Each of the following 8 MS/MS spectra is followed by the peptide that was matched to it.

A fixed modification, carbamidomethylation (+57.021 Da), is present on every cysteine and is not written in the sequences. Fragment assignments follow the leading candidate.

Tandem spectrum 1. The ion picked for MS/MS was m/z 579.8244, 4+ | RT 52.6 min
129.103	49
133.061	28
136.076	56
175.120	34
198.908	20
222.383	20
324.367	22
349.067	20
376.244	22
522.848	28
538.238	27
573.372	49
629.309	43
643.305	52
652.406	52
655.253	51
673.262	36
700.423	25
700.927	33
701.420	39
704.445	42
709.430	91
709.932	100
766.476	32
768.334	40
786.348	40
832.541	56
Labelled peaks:
m/z 175.12: y1
m/z 522.85: y9++
m/z 573.37: y10++
m/z 652.41: y12++
m/z 655.25: b6-H2O
m/z 673.26: b6
m/z 700.42: y13-H2O++
m/z 700.93: y13-NH3++
m/z 704.45: y6
m/z 709.43: y13++
m/z 709.93: y13++ isotope
m/z 768.33: b7-H2O
m/z 786.35: b7
m/z 832.54: y7
Peptide: DMHSTTIINSATLVKKSSVKR
Conf.: highly likely
Precursor mass error: +2.3 ppm
Cleavages seen: 9 of 20
Species: Trichoplusia ni
Precursor neutral mass: 2315.268 Da

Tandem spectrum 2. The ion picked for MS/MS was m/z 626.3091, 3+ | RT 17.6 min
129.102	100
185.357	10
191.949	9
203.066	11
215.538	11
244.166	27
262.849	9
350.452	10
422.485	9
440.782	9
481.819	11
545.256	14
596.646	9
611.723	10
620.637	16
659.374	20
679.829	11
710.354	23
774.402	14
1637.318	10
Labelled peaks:
m/z 129.10: y1-H2O
m/z 203.07: a2
m/z 244.17: y2
m/z 545.26: b5
m/z 620.64: precursor-NH3+++
m/z 659.37: y6
m/z 710.35: y13++
m/z 774.40: y14++
Peptide: DDVKSEKAESEASEKPK
Conf.: highly likely
Precursor mass error: -0.4 ppm
Cleavages seen: 5 of 16
Species: Trichoplusia ni
Precursor neutral mass: 1875.905 Da

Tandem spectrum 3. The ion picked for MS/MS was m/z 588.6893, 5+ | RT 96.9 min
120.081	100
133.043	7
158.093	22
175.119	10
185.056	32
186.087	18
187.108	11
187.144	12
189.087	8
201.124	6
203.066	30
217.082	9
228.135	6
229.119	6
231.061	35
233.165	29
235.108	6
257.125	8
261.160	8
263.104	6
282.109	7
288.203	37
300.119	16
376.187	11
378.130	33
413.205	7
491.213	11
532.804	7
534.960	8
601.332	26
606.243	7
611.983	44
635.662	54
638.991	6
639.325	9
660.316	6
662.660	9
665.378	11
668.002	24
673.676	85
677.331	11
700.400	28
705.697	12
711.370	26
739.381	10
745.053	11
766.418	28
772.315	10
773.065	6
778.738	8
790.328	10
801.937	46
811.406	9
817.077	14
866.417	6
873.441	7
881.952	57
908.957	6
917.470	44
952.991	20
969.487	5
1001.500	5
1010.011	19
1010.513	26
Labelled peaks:
m/z 120.08: imm(F)
m/z 133.04: imm(C(cam))
m/z 158.09: y1-NH3
m/z 175.12: y1
m/z 186.09: NA internal
m/z 187.11: SV internal
m/z 189.09: DT-CO internal
m/z 201.12: ID-CO internal
m/z 203.07: a2
m/z 217.08: DT internal
m/z 228.14: LN internal
m/z 229.12: ID internal
m/z 231.06: b2
m/z 233.17: FI-CO internal
m/z 235.11: DF-CO internal
m/z 257.13: NAA internal
m/z 261.16: FI internal
m/z 263.10: DF internal
m/z 288.20: y2
m/z 376.19: DFI internal
m/z 378.13: b3
m/z 413.21: PSVE internal
m/z 491.21: b4
m/z 532.80: y9++
m/z 534.96: y14+++
m/z 601.33: y10++
m/z 606.24: b5
m/z 611.98: y16+++
m/z 635.66: y17+++
m/z 665.38: y11++
m/z 673.68: y18+++
m/z 700.40: y6
m/z 711.37: y19+++
m/z 745.05: y20+++
m/z 766.42: y13++
m/z 778.74: y21+++
m/z 790.33: b7-H2O
m/z 801.94: y14++
m/z 817.08: y22+++
m/z 873.44: y15-NH3++
m/z 881.95: y15++
m/z 908.96: y16-NH3++
m/z 917.47: y16++
m/z 952.99: y17++
m/z 1001.50: y18-NH3++
m/z 1010.01: y18++
m/z 1010.51: y18++ isotope
Peptide: DDFIDTTLNAACAMAKHRHAPSVELR
Conf.: almost certain
Precursor mass error: -2.6 ppm
Cleavages seen: 18 of 25
Species: Trichoplusia ni
Precursor neutral mass: 2938.410 Da

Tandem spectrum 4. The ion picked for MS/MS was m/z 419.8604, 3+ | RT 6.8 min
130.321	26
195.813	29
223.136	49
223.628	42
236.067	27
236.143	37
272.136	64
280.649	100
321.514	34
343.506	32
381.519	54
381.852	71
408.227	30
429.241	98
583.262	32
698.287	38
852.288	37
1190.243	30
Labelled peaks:
m/z 223.14: y3++
m/z 272.14: y2-NH3
m/z 280.65: y4++
m/z 381.52: y9+++
m/z 381.85: y9+++ isotope
m/z 583.26: b5
m/z 698.29: b6
Peptide: DHRSSDDRRN
Conf.: highly likely
Precursor mass error: -1.0 ppm
Cleavages seen: 4 of 9
Species: Trichoplusia ni
Precursor neutral mass: 1256.559 Da

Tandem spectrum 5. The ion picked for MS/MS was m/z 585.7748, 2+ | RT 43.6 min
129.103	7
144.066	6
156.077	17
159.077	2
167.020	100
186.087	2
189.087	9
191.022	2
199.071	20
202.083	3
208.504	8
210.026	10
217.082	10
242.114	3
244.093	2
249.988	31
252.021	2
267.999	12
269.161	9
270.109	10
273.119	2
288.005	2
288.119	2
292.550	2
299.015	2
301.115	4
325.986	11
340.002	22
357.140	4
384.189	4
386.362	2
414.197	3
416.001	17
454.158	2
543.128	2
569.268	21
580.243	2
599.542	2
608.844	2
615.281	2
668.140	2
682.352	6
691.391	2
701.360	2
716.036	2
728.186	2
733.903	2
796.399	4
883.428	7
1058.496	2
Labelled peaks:
m/z 156.08: y1
m/z 189.09: a2
m/z 199.07: b2-H2O
m/z 217.08: b2
m/z 269.16: y2
m/z 270.11: b3-H2O
m/z 273.12: ASN internal
m/z 288.12: b3
m/z 301.12: GQD internal
m/z 357.14: b4-H2O
m/z 384.19: y3
m/z 414.20: IGQD internal
m/z 569.27: y5
m/z 682.35: y6
m/z 796.40: y7
m/z 883.43: y8
Peptide: DTASNIGQDLH
Conf.: almost certain
Precursor mass error: +3.2 ppm
Cleavages seen: 8 of 10
Species: Trichoplusia ni
Precursor neutral mass: 1169.535 Da

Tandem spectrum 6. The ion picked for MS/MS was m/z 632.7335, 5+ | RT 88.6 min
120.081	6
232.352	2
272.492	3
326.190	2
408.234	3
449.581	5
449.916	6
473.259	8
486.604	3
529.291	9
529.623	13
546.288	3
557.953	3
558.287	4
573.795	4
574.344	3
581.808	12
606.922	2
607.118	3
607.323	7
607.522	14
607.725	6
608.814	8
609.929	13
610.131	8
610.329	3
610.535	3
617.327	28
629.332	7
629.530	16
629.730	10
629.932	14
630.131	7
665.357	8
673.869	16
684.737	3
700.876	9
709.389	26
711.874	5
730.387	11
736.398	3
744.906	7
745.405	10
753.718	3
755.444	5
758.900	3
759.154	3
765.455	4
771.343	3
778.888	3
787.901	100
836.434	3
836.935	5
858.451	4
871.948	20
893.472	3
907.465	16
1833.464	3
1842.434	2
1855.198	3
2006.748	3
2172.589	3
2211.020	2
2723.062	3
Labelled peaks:
m/z 120.08: imm(F)
m/z 272.49: y6+++
m/z 408.23: y6++
m/z 449.58: y11+++
m/z 449.92: y11+++ isotope
m/z 473.26: y12+++
m/z 529.29: y14+++
m/z 529.62: y14+++ isotope
m/z 546.29: y8++
m/z 557.95: b16+++
m/z 558.29: b16+++ isotope
m/z 581.81: y9++
m/z 608.81: y10-NH3++
m/z 617.33: y10++
m/z 629.33: precursor-NH3^5
m/z 629.53: precursor-NH3^5 isotope
m/z 629.73: precursor-NH3^5 2nd isotope
m/z 629.93: precursor-NH3^5 3rd isotope
m/z 665.36: y11-NH3++
m/z 673.87: y11++
m/z 700.88: y12-NH3++
m/z 709.39: y12++
m/z 730.39: b14++
m/z 736.40: y13-NH3++
m/z 744.91: y13++
m/z 745.41: y13++ isotope
m/z 755.44: b7
m/z 778.89: b15-H2O++
m/z 787.90: b15++
m/z 836.43: b16++
m/z 836.94: b16++ isotope
m/z 871.95: b17++
m/z 907.47: b18++
Peptide: DALRVSLFSGRAADDPAALAAFERARREQ
Conf.: highly likely
Precursor mass error: -0.7 ppm
Cleavages seen: 10 of 28
Species: Trichoplusia ni
Precursor neutral mass: 3158.631 Da

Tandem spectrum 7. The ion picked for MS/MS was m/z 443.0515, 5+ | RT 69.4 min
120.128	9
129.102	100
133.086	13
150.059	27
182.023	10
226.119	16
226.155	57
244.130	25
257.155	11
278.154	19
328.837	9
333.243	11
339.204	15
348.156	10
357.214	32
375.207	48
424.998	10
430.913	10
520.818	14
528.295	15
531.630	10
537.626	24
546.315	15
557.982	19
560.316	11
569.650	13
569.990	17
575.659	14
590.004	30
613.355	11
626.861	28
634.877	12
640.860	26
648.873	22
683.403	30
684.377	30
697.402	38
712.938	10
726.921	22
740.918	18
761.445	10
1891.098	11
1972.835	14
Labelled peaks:
m/z 150.06: y1
m/z 226.12: b2-H2O
m/z 244.13: b2
m/z 278.15: y2
m/z 339.20: b3-H2O
m/z 357.21: b3
m/z 375.21: y3
m/z 537.63: b14+++
m/z 590.00: y15+++
Peptide: DKLSPDESKRRLGQLLPKM
Conf.: highly likely
Precursor mass error: +0.3 ppm
Cleavages seen: 7 of 18
Species: Trichoplusia ni
Precursor neutral mass: 2210.221 Da

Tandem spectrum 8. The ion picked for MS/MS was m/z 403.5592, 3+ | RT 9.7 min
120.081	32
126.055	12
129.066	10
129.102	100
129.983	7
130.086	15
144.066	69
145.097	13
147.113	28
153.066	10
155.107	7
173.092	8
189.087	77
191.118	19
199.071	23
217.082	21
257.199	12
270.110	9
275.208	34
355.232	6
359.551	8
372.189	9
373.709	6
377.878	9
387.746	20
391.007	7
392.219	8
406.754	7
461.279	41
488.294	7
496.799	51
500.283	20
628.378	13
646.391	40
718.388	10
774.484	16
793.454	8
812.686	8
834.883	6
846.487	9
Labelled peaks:
m/z 120.08: imm(F)
m/z 129.10: y1-H2O
m/z 130.09: y1-NH3
m/z 145.10: TA-CO internal
m/z 147.11: y1
m/z 173.09: TA internal
m/z 189.09: a2
m/z 199.07: b2-H2O
m/z 217.08: b2
m/z 257.20: y2-H2O
m/z 270.11: b3-H2O
m/z 275.21: y2
m/z 372.19: KQD internal
m/z 387.75: y6++
m/z 461.28: y7++
m/z 496.80: y8++
m/z 500.28: y4-H2O
m/z 628.38: y5-H2O
m/z 646.39: y5
m/z 774.48: y6
Peptide: DTAFKKQDKK
Conf.: almost certain
Precursor mass error: -0.3 ppm
Cleavages seen: 6 of 9
Species: Trichoplusia ni
Precursor neutral mass: 1207.656 Da

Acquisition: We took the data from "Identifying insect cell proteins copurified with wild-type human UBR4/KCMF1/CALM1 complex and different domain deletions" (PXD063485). The sample comes from Trichoplusia ni. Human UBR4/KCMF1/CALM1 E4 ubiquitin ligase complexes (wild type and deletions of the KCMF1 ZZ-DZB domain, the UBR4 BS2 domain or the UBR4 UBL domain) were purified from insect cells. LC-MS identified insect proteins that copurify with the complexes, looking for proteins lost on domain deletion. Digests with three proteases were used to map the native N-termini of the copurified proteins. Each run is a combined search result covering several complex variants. Recorded for this sample: strain: High Five cells; material: purified recombinant human UBR4/KCMF1/CALM1 complex with copurified insect proteins; extract: HisTrap affinity and size-exclusion purification. The digest was prepared with Asp-N. Instrument: Orbitrap Exploris 480; fragmentation: HCD.